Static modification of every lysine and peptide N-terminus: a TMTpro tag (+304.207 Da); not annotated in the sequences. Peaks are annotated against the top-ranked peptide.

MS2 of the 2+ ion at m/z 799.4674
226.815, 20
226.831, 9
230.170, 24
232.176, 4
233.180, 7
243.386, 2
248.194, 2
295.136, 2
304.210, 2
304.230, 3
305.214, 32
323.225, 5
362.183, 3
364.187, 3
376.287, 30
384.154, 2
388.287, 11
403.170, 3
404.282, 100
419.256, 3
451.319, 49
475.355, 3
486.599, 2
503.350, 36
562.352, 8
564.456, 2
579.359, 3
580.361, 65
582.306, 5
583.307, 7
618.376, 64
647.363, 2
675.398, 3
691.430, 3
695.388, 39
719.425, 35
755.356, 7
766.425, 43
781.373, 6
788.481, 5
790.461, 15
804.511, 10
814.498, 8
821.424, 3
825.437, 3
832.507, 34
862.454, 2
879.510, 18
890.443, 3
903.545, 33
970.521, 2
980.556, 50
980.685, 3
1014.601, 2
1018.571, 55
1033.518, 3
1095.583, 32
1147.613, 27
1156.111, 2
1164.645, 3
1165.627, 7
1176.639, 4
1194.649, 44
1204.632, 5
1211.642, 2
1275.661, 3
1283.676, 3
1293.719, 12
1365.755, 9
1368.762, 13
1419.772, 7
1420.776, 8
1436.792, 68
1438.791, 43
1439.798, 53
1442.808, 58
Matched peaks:
* 451.32 = y1 +K
* 580.36 = y2 +E
* 695.39 = y3 +D
* 766.43 = y4 +A
* 879.51 = y5 +L
* 980.56 = y6 +T
* 1095.58 = y7 +D
* 1194.65 = y8 +V
* 404.28 = b1 +V
* 503.35 = b2 +V
* 618.38 = b3 +D
* 719.43 = b4 +T
* 832.51 = b5 +L
* 903.55 = b6 +A
* 1018.57 = b7 +D
* 1147.61 = b8 +E
* 562.35 = y2-H2O
* 1176.64 = y8-H2O
* 814.50 = b5-H2O
* 376.29 = a1
* 475.36 = a2
* 691.43 = a4
* 804.51 = a5
* 790.46 = precursor-H2O++
* 305.21 = tag ion
Matches:
* VVDTLADEK (99%)
Elemental formula: C58[13C]14H122N12[15N]4O23; Calculated monoisotopic mass: 1596.9220 Da; Precursor error: -1.1 ppm; Share of listed intensity explained: 65%; Bond coverage: 8 of 8; From protein: Efflux transporter (nolG, Q6MIU0); Taxon: Bdellovibrio bacteriovorus; Residues whose order the peaks leave open: none

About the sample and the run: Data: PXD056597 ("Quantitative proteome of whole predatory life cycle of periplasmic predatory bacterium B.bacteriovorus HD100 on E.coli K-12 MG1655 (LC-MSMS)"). The sample was sourced from Bdellovibrio bacteriovorus HD100. Experimental condition: strain: HD100 and K-12 MG1655; material: cell pellet; genotype: wild type; medium: Ca/HEPES buffer. Digestion: trypsin. Spectrometer: Orbitrap Fusion Lumos.